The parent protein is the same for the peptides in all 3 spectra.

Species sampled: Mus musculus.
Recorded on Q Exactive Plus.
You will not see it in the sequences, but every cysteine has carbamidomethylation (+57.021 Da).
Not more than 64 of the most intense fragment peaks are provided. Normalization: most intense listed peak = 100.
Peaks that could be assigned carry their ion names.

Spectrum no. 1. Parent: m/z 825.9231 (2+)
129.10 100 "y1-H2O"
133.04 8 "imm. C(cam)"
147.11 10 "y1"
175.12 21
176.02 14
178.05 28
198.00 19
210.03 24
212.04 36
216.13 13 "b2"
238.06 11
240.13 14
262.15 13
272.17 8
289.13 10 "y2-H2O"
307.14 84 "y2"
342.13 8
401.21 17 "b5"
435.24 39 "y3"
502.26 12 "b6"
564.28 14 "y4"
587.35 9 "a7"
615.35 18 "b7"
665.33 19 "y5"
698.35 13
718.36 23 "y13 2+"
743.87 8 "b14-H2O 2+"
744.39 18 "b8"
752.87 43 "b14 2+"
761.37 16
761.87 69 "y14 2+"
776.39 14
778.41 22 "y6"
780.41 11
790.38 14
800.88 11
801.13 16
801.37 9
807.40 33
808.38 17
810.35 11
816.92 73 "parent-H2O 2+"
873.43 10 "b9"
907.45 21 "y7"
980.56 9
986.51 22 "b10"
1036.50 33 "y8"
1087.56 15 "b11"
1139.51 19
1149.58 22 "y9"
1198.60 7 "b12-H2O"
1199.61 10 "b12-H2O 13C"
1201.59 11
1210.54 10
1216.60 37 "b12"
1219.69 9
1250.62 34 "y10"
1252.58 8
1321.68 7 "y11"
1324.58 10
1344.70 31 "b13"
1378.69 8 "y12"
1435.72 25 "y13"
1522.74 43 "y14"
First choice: KSGGATIEELTEKCK
Assignment confidence: very high, 99%

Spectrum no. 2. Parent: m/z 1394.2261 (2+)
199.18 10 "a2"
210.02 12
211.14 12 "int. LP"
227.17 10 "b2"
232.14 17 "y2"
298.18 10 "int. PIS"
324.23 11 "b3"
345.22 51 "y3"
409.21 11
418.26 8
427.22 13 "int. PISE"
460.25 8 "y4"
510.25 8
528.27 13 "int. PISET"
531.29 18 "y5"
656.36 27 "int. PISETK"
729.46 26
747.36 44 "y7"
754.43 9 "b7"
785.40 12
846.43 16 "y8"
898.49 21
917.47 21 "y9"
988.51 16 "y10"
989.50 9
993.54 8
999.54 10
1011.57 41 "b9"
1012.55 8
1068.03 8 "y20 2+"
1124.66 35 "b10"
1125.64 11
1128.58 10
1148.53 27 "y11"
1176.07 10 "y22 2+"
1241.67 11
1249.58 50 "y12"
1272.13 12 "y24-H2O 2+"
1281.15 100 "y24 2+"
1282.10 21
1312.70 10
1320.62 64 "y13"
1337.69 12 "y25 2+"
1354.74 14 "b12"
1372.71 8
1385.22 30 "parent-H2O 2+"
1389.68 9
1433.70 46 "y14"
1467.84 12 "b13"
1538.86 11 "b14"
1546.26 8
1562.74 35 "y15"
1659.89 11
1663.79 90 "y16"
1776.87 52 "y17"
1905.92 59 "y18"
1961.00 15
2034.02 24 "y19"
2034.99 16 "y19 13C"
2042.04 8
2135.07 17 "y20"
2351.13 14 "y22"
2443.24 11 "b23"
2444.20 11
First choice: ILPISETKEITELATCAAVSEADIGR
Assignment confidence: very high, 99%

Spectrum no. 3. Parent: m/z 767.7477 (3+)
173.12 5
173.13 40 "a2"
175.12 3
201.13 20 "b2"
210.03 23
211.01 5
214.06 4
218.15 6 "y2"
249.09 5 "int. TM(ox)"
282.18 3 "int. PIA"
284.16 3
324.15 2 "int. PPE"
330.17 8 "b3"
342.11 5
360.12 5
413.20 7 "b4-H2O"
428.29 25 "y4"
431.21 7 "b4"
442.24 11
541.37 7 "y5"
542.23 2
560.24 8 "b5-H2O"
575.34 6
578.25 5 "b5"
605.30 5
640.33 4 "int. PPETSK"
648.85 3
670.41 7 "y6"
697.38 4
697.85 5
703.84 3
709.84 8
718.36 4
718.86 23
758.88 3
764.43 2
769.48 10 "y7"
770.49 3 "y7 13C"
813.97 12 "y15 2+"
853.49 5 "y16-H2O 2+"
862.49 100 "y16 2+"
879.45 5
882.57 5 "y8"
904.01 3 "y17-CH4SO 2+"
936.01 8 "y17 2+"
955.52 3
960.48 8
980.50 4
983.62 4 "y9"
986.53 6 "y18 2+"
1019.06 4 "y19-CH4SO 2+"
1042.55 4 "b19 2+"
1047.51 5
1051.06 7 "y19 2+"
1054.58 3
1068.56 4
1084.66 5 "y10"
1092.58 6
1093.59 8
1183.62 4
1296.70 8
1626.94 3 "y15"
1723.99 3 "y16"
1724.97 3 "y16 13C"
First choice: SLETM(ox)PPETSKTTLVELPIAK
Assignment confidence: very high, 99%

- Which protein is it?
  Protein SON (Son, Q9QX47).